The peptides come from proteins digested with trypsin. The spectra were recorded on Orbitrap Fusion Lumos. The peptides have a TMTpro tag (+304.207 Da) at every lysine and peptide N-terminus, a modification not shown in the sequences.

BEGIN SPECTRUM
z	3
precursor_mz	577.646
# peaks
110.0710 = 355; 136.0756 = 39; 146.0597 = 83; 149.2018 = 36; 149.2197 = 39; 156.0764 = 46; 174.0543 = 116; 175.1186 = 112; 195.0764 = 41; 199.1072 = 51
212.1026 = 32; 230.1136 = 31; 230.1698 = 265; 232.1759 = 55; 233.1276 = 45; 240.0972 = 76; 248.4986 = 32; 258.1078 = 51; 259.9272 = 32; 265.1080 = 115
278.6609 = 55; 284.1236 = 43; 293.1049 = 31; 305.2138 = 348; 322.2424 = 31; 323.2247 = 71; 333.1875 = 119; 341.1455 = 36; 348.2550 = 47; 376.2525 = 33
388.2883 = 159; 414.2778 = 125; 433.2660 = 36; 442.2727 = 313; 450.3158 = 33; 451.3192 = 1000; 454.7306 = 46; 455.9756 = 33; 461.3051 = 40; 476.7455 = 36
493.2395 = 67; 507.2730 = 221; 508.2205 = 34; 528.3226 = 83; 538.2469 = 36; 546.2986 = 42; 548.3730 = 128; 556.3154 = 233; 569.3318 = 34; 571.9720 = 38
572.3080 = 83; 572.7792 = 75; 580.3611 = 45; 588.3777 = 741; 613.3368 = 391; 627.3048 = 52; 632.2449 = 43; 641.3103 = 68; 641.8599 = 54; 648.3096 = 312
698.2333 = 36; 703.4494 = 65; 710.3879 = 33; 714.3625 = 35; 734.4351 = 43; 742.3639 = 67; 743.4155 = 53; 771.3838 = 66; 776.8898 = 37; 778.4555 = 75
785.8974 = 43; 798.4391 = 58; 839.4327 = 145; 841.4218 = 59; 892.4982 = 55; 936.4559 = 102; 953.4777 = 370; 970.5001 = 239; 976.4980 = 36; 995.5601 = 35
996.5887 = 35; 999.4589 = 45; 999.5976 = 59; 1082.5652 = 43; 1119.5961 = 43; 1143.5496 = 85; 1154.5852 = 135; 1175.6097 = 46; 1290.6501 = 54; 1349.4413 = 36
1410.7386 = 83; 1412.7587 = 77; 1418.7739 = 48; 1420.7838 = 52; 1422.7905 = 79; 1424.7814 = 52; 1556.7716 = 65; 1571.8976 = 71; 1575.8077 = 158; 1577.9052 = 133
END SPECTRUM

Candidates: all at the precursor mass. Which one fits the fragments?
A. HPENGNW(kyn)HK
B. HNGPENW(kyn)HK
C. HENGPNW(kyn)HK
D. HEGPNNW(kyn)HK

HNGPENW(kyn)HK, choice B. Matched b and y ions stand at 8 for A, 13 for B, 8 for C and 8 for D.

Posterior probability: 0.90
Peak annotations: 110.0710 immonium H, 278.6609 b2(2+), 284.1236 GPE internal, 305.2138 tag ion, 341.1455 PEN internal, 414.2778 a1, 442.2727 b1, 451.3192 y1, 528.3226 a2, 556.3154 b2, 571.9720 p-17(3+), 588.3777 y2, 613.3368 b3, 710.3879 b4, 778.4555 y3, 839.4327 b5, 892.4982 y4, 936.4559 b6-17, 953.4777 b6, 1143.5496 b7, 1175.6097 y7